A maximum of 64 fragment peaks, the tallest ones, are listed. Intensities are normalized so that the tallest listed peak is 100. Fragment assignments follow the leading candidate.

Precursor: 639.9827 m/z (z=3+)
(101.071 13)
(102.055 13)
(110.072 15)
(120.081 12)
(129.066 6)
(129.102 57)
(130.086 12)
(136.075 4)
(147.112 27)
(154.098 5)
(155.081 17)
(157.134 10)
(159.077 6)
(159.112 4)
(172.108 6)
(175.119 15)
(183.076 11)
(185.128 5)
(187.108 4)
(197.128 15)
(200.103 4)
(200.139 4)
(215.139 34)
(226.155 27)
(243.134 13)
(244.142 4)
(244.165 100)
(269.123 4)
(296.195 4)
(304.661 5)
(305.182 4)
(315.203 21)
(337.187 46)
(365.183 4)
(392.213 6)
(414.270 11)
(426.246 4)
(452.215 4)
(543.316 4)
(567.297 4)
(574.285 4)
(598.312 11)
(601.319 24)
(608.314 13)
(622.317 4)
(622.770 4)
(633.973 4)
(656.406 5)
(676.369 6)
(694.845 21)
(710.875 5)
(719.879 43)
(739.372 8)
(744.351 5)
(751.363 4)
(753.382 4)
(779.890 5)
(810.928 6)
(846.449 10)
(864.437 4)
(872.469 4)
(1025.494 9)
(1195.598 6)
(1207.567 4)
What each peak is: 147.112 (y1), 244.165 (y2), 315.203 (y3), 414.270 (y4), 543.316 (y5), 872.469 (y8), 598.312 (y11^2), 676.369 (y12^2), 719.879 (y13^2), 200.103 (b2), 129.102 (y1-H2O), 130.086 (y1-NH3), 226.155 (y2-H2O), 710.875 (y13-H2O^2), 810.928 (y15-H3PO4^2), 846.449 (y16-H3PO4^2), 183.076 (b2-NH3), 269.123 (b3-H3PO4), 622.770 (b11-H2O^2), 753.382 (b14-H3PO4^2), 101.071 (a1), 172.108 (a2), 633.973 (precursor-H2O^3), 215.139 (internal EL-CO), 243.134 (internal EL), 244.142 (internal SR), 102.055 (E immonium)
Best match: QAS[Phospho]LSRPPESELEVAPK
Assignment confidence: 0.80
Alternative assignments: QASLS[Phospho]RPPESELEVAPK, probability 0.15
Organism: Homo sapiens

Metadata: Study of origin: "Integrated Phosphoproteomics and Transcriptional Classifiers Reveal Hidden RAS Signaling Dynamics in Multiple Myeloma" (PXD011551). Species of origin: Homo sapiens. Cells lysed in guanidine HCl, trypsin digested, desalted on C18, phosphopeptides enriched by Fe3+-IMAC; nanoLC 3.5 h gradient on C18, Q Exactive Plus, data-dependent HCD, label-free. Conditions of this sample: health: multiple myeloma; strain: AMO-1; extract: phosphopeptide enrichment (Fe3+-IMAC). Proteolytic enzyme: trypsin. Instrument = Q Exactive Plus; fragmentation = HCD.